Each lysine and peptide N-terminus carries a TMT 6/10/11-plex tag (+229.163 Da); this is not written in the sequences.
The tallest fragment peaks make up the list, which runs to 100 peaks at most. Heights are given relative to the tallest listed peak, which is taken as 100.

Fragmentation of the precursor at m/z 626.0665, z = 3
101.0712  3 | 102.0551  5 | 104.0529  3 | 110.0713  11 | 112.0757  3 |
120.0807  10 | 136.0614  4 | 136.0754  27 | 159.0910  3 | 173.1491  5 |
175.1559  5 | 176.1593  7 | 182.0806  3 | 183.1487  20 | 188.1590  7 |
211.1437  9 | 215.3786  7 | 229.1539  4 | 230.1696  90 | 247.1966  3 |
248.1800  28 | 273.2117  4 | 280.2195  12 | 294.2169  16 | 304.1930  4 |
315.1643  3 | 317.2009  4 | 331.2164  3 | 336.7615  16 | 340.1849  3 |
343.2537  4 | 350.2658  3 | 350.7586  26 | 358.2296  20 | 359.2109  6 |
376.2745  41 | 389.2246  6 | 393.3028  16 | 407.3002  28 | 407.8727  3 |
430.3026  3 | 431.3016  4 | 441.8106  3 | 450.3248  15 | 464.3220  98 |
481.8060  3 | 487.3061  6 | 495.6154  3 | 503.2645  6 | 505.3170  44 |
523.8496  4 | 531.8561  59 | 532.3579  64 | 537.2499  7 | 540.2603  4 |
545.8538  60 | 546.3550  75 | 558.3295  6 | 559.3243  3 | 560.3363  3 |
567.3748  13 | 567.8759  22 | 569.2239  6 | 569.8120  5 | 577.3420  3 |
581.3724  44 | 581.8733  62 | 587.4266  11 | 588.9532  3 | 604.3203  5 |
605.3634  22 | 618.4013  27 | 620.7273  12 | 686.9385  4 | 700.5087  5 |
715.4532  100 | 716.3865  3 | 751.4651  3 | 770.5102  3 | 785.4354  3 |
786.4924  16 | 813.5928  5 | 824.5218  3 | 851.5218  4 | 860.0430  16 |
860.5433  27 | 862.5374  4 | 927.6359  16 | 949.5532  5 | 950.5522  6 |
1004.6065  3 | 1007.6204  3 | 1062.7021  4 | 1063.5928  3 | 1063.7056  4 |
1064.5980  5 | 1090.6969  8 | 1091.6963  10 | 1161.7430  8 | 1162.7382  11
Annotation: 376.2745 = y1, 505.3170 = y2, 618.4013 = y3, 715.4532 = y4, 358.2296 = y4^2+, 786.4924 = y5, 949.5532 = y6, 1063.5928 = y7, 587.4266 = b1, 294.2169 = b1^2+, 700.5087 = b2, 350.7586 = b2^2+, 813.5928 = b3, 407.3002 = b3^2+, 927.6359 = b4, 464.3220 = b4^2+, 1090.6969 = b5, 545.8538 = b5^2+, 1161.7430 = b6, 581.3724 = b6^2+, 487.3061 = y2-H2O, 1062.7021 = a5, 183.1487 = PL-CO internal, 211.1437 = PL internal, 340.1849 = PLE internal, 102.0551 = imm. E, 136.0754 = imm. Y, 230.1696 = tag ion, 546.3550 = b5^2+ iso1, 581.8733 = b6^2+ iso1, 1063.7056 = a5 iso1, 1091.6963 = b5 iso1, 1162.7382 = b6 iso1
Ranking:
  KLLNYAPLEK (confidence 99%)
Modifications: only the fixed ones
Molecular formula: C80[13C]12H153N16[15N]3O21
Calculated monoisotopic mass: 1875.1802 Da
Cleavages seen: 9 of 9
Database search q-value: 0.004
Protein: DNA-directed RNA polymerases I, II, and III subunit RPABC5 (POLR2L, P62875)
Protein positions: 58-67
Residues the ladder does not order: none

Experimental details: Sample from Homo sapiens. The study develops a quantitative immunopeptidomics platform that uses heavy isotope-coded peptide MHC standards and TMT multiplexing to measure MHC class I peptide repertoire changes. Melanoma cell lines were treated with the CDK4/6 inhibitor palbociclib (1 or 10 µM, 72 h) or DMSO, with three biological replicates per condition pooled into TMT 6-plex runs; interferon-gamma stimulation was also profiled. Conditions of this sample: strain: IPC-298; material: cultured cells; extract: MHC class I immunoprecipitated peptides. Digest: trypsin. For these measurements the instrument was Q Exactive HF and fragmentation was done by HCD.